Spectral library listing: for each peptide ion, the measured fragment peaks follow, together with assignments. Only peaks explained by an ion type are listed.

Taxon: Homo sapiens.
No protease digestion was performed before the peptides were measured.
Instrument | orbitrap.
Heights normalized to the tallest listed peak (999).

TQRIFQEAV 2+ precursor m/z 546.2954
120.079 / 463 [immonium F]
189.124 / 292 [y(2)]
230.114 / 150 [b(2)]
369.189 / 100 [b(3)-NH3]
386.216 / 350 [b(3)]
471.304 / 150 [a(4)]
499.299 / 293 [b(4)]
618.374 / 456 [a(5)]
646.368 / 697 [b(5)]
746.432 / 366 [a(6)]
774.427 / 999 [b(6)]
875.475 / 997 [a(7)]
886.444 / 109 [b(7)-NH3]
903.470 / 907 [b(7)]
946.513 / 244 [a(8)]
974.505 / 123 [b(8)]
Reliability: high, 99%

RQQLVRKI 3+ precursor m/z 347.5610
260.198 / 108 [y(2)]
268.141 / 155 [b(2)-NH3]
285.168 / 554 [b(2)]
384.273 / 144 [internal-VRK]
385.231 / 229 [a(3)]
391.244 / 111 [b(6)^2]
396.200 / 194 [b(3)-NH3]
399.273 / 180 [y(3)-NH3]
413.227 / 694 [b(3)]
416.298 / 312 [y(3)]
455.292 / 161 [b(7)^2]
498.342 / 120 [y(4)-NH3]
515.368 / 999 [y(4)]
526.311 / 133 [b(4)]
628.452 / 364 [y(5)]
892.548 / 239 [b(7)-NH3]
1040.671 / 234 [parent]
Reliability: high, 99%